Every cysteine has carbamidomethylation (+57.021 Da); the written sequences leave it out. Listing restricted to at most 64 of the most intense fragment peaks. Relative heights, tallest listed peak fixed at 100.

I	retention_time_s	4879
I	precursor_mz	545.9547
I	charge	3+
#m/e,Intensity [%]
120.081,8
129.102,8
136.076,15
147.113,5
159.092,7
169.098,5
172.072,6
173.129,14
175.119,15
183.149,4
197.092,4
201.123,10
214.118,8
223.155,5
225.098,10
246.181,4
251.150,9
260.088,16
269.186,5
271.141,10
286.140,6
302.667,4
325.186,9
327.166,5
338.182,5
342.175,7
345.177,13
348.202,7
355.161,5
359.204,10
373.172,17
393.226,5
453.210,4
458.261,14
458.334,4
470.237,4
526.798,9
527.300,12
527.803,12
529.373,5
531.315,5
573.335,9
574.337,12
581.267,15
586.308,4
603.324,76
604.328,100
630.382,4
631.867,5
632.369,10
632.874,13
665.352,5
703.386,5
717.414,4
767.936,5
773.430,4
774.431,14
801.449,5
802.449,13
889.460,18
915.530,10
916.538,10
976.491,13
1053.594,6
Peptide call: SHLDQPENWALVVK [0.90]
Formula: C74H114N20O22 | Explained intensity: 12% | Cleavages seen: 9 of 13 | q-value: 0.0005 | Source protein: Adenosine kinase (NEMVEDRAFT_v1g163941, A7RXR7) | Organism: Nematostella vectensis | Order not fixed by the main ion series: S1-H2, P6-W9
Fragment annotation: 147.11 -> y1+; 246.18 -> y2+; 173.13 -> y3++; 458.33 -> y4+; 529.37 -> y5+; 225.10 -> b2+; 338.18 -> b3+; 453.21 -> b4+; 581.27 -> b5+; 129.10 -> y1-H2O+; 159.09 -> imm W

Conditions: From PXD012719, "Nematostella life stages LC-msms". Sample organism: Nematostella vectensis. Protein cleavage by trypsin. Setup: Q Exactive, HCD.